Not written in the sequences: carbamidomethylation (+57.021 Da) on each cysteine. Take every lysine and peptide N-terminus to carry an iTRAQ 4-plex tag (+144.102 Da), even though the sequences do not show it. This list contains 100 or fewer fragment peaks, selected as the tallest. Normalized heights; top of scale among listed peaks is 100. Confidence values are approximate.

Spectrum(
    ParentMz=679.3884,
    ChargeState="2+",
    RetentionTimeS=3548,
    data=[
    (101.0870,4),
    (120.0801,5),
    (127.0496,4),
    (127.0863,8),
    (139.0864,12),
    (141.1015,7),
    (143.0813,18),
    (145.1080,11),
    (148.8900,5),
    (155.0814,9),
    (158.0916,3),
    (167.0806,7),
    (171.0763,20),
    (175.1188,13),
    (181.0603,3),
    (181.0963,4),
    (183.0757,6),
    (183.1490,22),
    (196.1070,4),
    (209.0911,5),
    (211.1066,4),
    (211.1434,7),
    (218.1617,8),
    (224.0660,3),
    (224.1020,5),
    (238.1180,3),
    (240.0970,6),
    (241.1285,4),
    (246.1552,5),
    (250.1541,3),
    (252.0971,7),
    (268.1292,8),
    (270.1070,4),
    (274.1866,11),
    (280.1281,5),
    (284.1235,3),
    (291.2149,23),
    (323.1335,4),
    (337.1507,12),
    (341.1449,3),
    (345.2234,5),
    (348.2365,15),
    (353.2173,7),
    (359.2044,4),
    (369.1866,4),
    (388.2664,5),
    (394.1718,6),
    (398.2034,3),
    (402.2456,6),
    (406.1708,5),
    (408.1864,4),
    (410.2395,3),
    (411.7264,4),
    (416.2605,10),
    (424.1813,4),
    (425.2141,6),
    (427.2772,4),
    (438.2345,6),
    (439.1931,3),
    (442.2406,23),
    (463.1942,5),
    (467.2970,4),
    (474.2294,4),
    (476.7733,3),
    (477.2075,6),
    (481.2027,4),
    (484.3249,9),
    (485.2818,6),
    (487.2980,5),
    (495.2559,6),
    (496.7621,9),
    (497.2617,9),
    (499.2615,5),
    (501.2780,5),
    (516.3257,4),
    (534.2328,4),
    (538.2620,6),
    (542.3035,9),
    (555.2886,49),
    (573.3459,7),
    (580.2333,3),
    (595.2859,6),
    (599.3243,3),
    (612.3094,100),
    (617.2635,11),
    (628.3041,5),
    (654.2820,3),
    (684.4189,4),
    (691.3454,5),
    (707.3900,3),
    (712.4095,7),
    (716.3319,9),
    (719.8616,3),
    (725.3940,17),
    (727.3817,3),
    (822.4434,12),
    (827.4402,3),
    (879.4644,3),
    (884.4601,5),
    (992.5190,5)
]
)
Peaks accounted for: 175.1188 y1 +R | 274.1866 y2 +V | 484.3249 y4 +PI | 246.1552 b1 +T | 345.2234 b2 +V | 416.2605 b3 +A | 487.2980 b4 +A | 158.0916 y1-NH3 | 467.2970 y4-NH3 | 218.1617 a1 | 388.2664 a3 | 145.1080 whole tag
Sequence: TVAACNLPIVR
Assignment confidence: 0.90
Modifications: only the fixed ones
Molecular formula: C56[13C]3H104N17[15N]O16S
Error: -3.5 ppm
Intensity explained: 11%
Backbone bonds with an ion: 7 of 10
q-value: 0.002
Order not fixed by the main ion series: C5-L7, P8-I9

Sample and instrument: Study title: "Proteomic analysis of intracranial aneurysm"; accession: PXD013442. The sample was obtained from Homo sapiens. Conditions of this sample: material: brain vessel tissue; groups in itraq mix: control and three intracranial aneurysm subgroups (pooled). Digestion of the proteins employed trypsin. Instrument: LTQ Orbitrap (fragmentation by HCD).